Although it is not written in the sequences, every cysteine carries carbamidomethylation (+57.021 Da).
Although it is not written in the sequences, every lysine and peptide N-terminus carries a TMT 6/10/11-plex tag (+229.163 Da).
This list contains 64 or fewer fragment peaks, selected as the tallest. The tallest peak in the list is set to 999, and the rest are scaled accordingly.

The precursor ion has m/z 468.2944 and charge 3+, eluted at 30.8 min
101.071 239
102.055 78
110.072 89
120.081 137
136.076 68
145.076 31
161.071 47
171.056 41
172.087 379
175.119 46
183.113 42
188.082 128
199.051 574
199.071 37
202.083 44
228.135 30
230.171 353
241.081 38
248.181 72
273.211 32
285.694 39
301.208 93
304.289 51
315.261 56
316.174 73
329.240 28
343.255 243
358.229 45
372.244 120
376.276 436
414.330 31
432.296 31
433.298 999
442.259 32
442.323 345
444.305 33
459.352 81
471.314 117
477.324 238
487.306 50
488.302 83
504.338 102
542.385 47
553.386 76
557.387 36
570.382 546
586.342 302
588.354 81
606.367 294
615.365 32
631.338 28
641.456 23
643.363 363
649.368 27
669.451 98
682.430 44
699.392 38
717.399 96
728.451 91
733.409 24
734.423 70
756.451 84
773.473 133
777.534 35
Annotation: 376.28 [y1] | 477.32 [y2] | 606.37 [y3] | 734.42 [y4] | 343.26 [b1] | 442.32 [b2] | 570.38 [b3] | 669.45 [b4] | 588.35 [y3-H2O] | 717.40 [y4-NH3] | 315.26 [a1] | 414.33 [a2] | 542.39 [a3] | 641.46 [a4] | 101.07 [imm. Q] | 102.06 [imm. E] | 230.17 [tag ion]
Best hit: LVQVQETK - 99%
Theoretical neutral mass: 1401.8597 Da | Explained intensity: 39% | Cleavages seen: 7 of 7

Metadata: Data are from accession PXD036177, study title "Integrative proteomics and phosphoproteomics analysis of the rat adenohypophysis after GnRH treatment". Sample origin: Rattus norvegicus. Experimental condition: material: adenohypophysis; multiplexed conditions: negative control and GnRH (gonadorelin) treated. The digest was prepared with trypsin. Instrument = Q Exactive HF; fragmentation = HCD.